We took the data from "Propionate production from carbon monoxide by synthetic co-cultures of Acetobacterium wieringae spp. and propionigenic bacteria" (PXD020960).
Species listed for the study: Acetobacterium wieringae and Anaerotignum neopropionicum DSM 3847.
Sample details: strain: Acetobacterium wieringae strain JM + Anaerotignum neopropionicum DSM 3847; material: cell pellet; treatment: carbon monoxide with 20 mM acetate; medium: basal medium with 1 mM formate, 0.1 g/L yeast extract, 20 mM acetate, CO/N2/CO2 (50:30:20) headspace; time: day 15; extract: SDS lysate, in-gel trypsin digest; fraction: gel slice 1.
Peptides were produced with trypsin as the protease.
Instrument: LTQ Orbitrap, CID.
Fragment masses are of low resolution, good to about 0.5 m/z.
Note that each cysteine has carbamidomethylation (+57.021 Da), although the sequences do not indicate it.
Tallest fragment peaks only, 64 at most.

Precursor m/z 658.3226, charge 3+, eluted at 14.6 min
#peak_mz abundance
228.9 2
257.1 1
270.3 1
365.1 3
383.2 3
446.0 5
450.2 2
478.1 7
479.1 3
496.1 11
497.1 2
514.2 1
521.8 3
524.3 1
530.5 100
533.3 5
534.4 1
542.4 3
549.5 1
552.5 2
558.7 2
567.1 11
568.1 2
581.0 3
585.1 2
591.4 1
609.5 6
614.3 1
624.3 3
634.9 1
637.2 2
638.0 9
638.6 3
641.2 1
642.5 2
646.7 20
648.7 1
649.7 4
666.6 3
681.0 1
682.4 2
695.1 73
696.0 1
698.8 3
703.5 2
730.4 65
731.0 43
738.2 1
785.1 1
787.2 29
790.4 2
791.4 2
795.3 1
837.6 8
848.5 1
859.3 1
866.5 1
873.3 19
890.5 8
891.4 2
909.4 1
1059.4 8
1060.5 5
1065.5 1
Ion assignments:
* 890.5 = y9
* 446.0 = y9++
* 552.5 = y11++ +GR
* 581.0 = y12++ +G
* 638.0 = y14++ +GG
* 666.6 = y15++ +G
* 695.1 = y16++ +G
* 730.4 = y17++ +A
* 787.2 = y18++ +I
* 837.6 = y19++ +T
* 542.4 = b13++
* 383.2 = b4-H2O
* 624.3 = b7-H2O
* 533.3 = b13-H2O++
* 873.3 = y20++ or y9-NH3
* 891.4 = y9 13C
Top candidate: EVATIAGGGGGGRPDM[Oxidation]AQAGGK
How sure: 0.99
Modified residues: oxidation on M16
Molecular formula: C79H133N27O30S
Calculated mass: 1971.9432 Da
Intensity explained: 46%
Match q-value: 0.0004
Protein match: Alanine--tRNA ligase (alaS, A0ABY6HCI4)
Protein's organism: Acetobacterium wieringae
Measured neutral mass: 1971.946 Da
Order not shown by the fragments: E1-A3, G12-R13, P14-K22